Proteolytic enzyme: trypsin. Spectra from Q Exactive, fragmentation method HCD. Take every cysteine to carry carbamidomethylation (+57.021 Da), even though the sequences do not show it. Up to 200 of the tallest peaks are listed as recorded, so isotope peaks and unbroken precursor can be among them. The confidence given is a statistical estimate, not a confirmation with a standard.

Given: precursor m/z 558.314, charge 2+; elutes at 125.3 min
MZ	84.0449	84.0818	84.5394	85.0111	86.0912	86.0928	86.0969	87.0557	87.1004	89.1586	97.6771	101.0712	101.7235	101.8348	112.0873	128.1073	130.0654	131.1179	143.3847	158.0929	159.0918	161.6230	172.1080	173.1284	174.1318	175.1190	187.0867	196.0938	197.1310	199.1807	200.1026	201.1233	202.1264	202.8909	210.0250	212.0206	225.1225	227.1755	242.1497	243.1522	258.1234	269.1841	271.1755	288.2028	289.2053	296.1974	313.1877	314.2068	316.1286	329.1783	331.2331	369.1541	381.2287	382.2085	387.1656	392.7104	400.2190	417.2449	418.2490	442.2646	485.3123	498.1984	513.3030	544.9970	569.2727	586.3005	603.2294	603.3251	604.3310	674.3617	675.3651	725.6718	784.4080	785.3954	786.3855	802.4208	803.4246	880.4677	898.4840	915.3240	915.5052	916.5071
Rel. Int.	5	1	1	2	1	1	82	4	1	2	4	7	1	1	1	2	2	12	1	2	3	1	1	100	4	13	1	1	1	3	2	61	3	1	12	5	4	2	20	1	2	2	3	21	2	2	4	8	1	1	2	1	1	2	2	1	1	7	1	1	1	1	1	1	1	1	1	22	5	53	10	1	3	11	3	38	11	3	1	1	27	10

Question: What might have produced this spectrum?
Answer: SLLQAWELR (0.99)

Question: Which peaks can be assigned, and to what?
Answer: 175.1190 [y(1)], 288.2028 [y(2)], 417.2449 [y(3)], 603.3251 [y(4)], 674.3617 [y(5)], 802.4208 [y(6)], 915.5052 [y(7)], 201.1233 [b(2)], 314.2068 [b(3)], 442.2646 [b(4)], 513.3030 [b(5)], 158.0929 [y(1)-NH3], 271.1755 [y(2)-NH3], 400.2190 [y(3)-NH3], 586.3005 [y(4)-NH3], 784.4080 [y(6)-H2O], 785.3954 [y(6)-NH3], 392.7104 [y(6)-H2O²⁺], 898.4840 [y(7)-NH3], 296.1974 [b(3)-H2O], 173.1284 [a(2)], 172.1080 [QA-CO internal], 199.1807 [LL-CO internal], 200.1026 [QA internal], 227.1755 [LL internal], 242.1497 [LQ internal], 258.1234 [AW internal], 313.1877 [LQA internal], 316.1286 [WE internal], 369.1541 [AWE-H2O internal], 387.1656 [AWE internal], 84.0449 [imm(E-H2O)], 86.0969 [imm(L/I)], 101.0712 [imm(Q)], 112.0873 [imm(R-NH3)], 159.0918 [imm(W)], 87.1004 [imm(L/I) isotope], 174.1318 [a(2) isotope], 202.1264 [b(2) isotope], 243.1522 [LQ internal isotope], 289.2053 [y(2) isotope], 418.2490 [y(3) isotope], 604.3310 [y(4) isotope], 675.3651 [y(5) isotope], 803.4246 [y(6) isotope], 916.5071 [y(7) isotope]